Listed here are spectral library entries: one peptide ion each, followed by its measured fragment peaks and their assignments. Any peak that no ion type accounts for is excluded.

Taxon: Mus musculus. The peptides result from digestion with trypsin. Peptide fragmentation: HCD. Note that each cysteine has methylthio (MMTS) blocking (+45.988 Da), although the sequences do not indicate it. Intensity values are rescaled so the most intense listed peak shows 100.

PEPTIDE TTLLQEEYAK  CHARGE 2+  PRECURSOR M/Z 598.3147
84.045 12 immonium E-H2O
84.081 26 immonium K-NH3
86.097 100 immonium L/I
102.055 13 immonium E
129.102 35 y1-H2O
130.086 41 y1-NH3
136.076 24 immonium Y
147.113 29 y1
175.108 40 a2
185.092 39 b2-H2O
203.103 44 b2
215.139 11 TL internal
218.150 13 y2
298.176 47 b3-H2O
316.187 13 b3
381.215 18 y3
639.301 26 y5
749.344 13 y6-H2O
750.329 20 y6-NH3
767.356 43 y6
880.442 78 y7
993.527 52 y8
Estimated confidence: 99%